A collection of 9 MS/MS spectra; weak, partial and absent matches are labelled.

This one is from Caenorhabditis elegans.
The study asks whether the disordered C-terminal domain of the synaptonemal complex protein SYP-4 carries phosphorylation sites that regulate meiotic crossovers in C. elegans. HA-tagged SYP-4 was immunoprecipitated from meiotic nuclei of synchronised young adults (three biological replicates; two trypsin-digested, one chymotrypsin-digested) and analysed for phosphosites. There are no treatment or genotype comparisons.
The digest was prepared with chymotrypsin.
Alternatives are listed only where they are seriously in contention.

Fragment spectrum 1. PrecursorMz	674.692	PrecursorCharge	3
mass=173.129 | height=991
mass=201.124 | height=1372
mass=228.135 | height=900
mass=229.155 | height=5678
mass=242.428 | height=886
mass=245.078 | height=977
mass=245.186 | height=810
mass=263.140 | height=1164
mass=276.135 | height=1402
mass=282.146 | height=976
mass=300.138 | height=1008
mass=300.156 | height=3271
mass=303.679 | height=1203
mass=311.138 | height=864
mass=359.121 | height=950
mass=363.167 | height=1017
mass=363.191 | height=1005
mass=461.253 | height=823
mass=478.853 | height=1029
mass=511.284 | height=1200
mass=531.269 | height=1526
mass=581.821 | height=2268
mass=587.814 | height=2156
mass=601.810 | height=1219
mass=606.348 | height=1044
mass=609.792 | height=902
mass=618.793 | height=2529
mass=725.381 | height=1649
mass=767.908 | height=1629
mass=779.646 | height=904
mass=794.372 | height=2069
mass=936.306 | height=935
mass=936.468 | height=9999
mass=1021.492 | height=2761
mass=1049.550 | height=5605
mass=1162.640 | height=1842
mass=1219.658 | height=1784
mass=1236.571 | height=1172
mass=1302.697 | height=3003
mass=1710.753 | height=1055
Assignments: 173.13 = internal VT-CO; 201.12 = internal VT; 228.14 = internal NL; 245.08 = internal DE; 245.19 = y2; 303.68 = b6²⁺; 359.12 = internal DEN; 581.82 = b12²⁺; 606.35 = b6; 767.91 = b16²⁺; 936.47 = b10; 1049.55 = b11; 1162.64 = b12; 1219.66 = b13; 1302.70 = b14-H2O
Possible peptides:
  RVGGHVTGGDIIGTVDENLL, probability 90%

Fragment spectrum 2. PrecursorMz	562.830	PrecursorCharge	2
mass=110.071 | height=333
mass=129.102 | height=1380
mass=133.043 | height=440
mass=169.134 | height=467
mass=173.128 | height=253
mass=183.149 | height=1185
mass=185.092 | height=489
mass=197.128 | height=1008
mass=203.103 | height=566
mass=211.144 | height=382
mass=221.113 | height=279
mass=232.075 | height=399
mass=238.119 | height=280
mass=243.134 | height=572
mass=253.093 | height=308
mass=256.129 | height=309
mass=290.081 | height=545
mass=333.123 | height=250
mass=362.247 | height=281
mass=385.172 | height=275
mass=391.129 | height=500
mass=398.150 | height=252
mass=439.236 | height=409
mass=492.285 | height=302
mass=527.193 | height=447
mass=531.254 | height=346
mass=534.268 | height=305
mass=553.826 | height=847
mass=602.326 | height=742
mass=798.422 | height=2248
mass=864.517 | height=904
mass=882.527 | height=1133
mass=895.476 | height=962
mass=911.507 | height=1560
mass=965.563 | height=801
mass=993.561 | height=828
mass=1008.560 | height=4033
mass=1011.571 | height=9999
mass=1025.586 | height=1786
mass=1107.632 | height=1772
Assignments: 169.13 = a2; 197.13 = b2; 243.13 = y2-H2O; 553.83 = parent-H2O²⁺; 602.33 = y5; 798.42 = y7-NH3; 864.52 = b8; 911.51 = y8-NH3; 965.56 = a9; 993.56 = b9; 1008.56 = y9-NH3; 1025.59 = y9
Possible peptides:
  VPIGRGQREL, probability 99%

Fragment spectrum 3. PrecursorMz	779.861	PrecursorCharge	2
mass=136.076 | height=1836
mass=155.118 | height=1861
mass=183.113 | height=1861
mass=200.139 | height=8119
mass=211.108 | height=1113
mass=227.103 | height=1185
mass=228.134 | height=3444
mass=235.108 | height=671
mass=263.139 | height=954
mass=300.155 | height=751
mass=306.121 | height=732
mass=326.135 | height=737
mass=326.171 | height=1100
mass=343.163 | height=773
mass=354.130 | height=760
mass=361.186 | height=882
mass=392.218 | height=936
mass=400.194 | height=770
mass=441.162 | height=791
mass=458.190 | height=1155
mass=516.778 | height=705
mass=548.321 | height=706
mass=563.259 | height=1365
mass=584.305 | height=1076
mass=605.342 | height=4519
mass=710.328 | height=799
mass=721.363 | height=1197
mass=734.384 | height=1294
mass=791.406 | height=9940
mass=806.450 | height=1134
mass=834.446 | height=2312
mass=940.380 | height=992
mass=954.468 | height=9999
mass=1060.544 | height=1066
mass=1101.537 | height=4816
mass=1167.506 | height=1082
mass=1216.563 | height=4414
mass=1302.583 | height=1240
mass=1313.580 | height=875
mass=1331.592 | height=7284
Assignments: 136.08 = imm(Y); 200.14 = a2; 211.11 = b2-NH3; 228.13 = b2; 326.14 = b3-NH3; 343.16 = b3; 392.22 = y3; 400.19 = internal GEGR; 441.16 = b4-NH3; 458.19 = b4; 548.32 = y4; 605.34 = y5; 734.38 = y6; 791.41 = y7; 954.47 = y8; 1101.54 = y9; 1167.51 = b10; 1216.56 = y10; 1313.58 = y11-H2O; 1331.59 = y11
Possible peptides:
  NLDDFYGEGRYPL, probability 99%

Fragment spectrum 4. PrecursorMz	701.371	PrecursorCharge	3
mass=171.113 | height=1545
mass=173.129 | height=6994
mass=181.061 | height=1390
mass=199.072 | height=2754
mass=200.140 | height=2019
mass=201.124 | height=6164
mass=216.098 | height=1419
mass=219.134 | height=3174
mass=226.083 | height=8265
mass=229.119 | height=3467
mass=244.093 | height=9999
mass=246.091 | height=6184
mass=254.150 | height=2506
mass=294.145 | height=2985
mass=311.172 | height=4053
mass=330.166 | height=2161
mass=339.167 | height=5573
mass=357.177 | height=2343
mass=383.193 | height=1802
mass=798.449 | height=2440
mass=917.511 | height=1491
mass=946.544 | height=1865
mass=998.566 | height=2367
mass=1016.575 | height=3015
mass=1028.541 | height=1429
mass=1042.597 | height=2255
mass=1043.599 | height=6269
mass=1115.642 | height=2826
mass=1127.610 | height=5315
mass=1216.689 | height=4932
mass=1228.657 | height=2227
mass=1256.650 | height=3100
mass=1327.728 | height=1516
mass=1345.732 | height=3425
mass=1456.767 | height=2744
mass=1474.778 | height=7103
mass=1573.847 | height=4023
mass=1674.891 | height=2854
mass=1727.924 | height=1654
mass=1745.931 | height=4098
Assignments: 171.11 = internal AV; 200.14 = internal KA; 201.12 = y2-H2O; 216.10 = a2; 219.13 = y2; 226.08 = b2-H2O; 229.12 = internal VE; 244.09 = b2; 330.17 = y3-H2O; 339.17 = b3-H2O; 357.18 = b3; 917.51 = y8; 998.57 = y9-H2O; 1016.58 = y9; 1115.64 = y10; 1216.69 = y11; 1327.73 = y12-H2O; 1345.73 = y12; 1456.77 = y13-H2O; 1474.78 = y13; 1573.85 = y14; 1674.89 = y15; 1727.92 = y16-H2O; 1745.93 = y16
Possible peptides:
  ENLATVEETVVRDKAVESL, probability 99%

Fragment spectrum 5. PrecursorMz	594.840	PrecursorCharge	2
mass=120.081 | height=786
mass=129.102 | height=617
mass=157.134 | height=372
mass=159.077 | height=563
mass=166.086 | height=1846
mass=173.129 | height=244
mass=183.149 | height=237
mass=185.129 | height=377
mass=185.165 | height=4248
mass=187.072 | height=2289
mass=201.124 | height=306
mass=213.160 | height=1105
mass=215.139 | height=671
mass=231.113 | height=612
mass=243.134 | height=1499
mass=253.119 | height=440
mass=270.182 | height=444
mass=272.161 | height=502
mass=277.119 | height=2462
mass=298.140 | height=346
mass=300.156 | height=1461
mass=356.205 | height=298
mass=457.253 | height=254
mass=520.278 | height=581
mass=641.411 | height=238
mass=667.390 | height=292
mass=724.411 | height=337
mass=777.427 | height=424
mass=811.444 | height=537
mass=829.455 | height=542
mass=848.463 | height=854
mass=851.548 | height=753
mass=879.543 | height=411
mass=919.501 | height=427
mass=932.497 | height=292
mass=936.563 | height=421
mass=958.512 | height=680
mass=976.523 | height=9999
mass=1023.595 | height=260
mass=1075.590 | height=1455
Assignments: 120.08 = imm(F); 166.09 = y1; 185.17 = a2; 213.16 = b2; 253.12 = y2; 270.18 = b3; 356.21 = internal GAAR; 520.28 = y5; 777.43 = y7; 848.46 = y8; 851.55 = a9; 879.54 = b9; 919.50 = y9; 936.56 = b10; 958.51 = y10-H2O; 976.52 = y10; 1023.60 = b11; 1075.59 = y11
Possible peptides:
  IVGAARTPIGSF, probability 99%

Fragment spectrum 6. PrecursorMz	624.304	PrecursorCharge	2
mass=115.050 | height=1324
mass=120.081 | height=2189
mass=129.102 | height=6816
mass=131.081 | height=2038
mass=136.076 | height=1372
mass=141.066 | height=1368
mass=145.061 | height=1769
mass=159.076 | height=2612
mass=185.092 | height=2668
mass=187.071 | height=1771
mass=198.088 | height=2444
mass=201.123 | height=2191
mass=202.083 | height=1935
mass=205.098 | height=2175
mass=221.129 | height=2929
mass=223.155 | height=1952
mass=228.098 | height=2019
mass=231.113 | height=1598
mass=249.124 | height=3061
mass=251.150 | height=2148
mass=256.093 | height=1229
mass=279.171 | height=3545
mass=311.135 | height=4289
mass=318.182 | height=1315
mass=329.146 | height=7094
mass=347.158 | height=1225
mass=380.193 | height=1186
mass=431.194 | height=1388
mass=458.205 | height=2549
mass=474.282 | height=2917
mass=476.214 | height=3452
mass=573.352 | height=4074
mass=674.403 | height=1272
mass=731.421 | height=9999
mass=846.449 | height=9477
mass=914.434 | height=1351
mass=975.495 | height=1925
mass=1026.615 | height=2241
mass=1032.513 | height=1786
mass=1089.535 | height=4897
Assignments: 115.05 = internal GG; 131.08 = a2; 141.07 = b2-H2O; 145.06 = internal SG; 159.08 = b2; 187.07 = internal GE; 198.09 = b3-H2O; 201.12 = internal TV; 202.08 = internal SGG; 205.10 = y1; 318.18 = y2; 474.28 = y3; 573.35 = y4; 674.40 = y5; 731.42 = y6; 846.45 = y7; 975.50 = y8; 1032.51 = y9; 1089.54 = y10
Possible peptides:
  ASGGEDGTVRIW, probability 99%

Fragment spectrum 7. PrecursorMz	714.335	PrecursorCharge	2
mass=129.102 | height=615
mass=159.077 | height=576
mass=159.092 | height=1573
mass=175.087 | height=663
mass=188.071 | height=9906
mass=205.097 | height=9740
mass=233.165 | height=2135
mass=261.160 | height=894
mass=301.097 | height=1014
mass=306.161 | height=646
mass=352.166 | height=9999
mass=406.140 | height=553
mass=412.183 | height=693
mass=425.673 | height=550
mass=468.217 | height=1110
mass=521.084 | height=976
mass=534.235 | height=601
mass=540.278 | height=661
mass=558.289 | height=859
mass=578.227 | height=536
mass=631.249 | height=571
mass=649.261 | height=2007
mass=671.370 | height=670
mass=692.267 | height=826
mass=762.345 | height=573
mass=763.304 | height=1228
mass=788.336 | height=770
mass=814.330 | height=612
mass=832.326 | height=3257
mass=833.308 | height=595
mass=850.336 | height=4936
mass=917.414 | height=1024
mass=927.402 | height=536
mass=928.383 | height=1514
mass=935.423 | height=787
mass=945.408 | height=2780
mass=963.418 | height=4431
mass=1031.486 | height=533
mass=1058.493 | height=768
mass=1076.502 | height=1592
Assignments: 159.08 = b2; 159.09 = imm(W); 205.10 = y1; 233.17 = internal IF-CO; 261.16 = internal IF; 301.10 = b3-H2O; 352.17 = y2; 406.14 = b4; 425.67 = b8²⁺; 534.24 = b5; 631.25 = b6-H2O; 649.26 = b6; 763.30 = b7; 832.33 = b8-H2O; 833.31 = b8-NH3; 850.34 = b8; 935.42 = a9; 945.41 = b9-H2O; 963.42 = b9; 1058.49 = b10-H2O; 1076.50 = b10
Possible peptides:
  ASC[+57.0215]SKDNSIIFW, probability 99%

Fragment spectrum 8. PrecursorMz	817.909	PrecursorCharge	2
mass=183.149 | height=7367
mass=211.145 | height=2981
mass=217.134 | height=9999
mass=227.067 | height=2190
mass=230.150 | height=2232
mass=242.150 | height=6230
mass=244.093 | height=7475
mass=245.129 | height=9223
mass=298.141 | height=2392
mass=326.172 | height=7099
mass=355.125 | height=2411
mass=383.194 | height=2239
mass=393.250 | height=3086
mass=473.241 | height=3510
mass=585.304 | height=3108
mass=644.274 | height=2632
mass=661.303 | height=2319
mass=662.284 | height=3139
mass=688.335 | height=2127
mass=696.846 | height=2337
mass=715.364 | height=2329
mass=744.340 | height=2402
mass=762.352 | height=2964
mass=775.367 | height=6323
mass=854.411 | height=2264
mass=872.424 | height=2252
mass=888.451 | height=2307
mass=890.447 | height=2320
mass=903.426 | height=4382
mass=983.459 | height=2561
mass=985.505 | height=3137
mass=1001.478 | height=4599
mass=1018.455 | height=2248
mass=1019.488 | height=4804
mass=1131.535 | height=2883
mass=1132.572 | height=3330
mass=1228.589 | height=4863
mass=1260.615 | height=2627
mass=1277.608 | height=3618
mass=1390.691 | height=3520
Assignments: 217.13 = a2; 242.15 = y2-H2O; 245.13 = b2; 326.17 = internal PLD; 383.19 = internal PLDG; 473.24 = b4; 661.30 = b6; 688.34 = b12²⁺; 744.34 = b7-H2O; 762.35 = b7; 890.45 = b8; 1001.48 = b9-H2O; 1019.49 = b9; 1132.57 = b10; 1277.61 = y11; 1390.69 = y12
Possible peptides:
  FPLDGMTKEIQDQL, probability 80%
  PFLDGMTKEIQDQL, probability 20%
The order of two neighbouring residues is in doubt.

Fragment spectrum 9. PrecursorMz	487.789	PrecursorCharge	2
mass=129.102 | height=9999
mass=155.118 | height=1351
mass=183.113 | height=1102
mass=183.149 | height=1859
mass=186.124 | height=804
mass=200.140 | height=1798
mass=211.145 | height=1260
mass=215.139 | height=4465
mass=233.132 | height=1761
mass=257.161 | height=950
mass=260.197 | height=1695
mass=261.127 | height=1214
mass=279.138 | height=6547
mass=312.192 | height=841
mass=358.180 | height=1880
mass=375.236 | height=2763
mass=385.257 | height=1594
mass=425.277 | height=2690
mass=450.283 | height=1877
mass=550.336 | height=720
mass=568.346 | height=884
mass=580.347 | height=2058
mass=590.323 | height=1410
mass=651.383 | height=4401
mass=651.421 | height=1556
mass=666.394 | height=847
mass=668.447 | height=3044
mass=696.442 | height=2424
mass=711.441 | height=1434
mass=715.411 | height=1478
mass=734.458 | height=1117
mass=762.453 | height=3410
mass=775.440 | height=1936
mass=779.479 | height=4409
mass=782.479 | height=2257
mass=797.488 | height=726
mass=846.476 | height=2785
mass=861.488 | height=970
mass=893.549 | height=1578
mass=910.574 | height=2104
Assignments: 183.11 = b2-NH3; 200.14 = b2; 215.14 = y2-CH4SO; 257.16 = b3; 261.13 = y2-H2O; 279.14 = y2; 312.19 = internal TPI; 358.18 = internal PIM[+15.9949]; 385.26 = b4; 425.28 = y4-CH4SO; 590.32 = y5; 668.45 = a7; 696.44 = b7; 711.44 = y7-CH4SO; 775.44 = y7; 779.48 = b8-CH4SO; 782.48 = y8-CH4SO; 846.48 = y8
Possible peptides:
  KAGKTPIM[+15.9949]L, probability 99%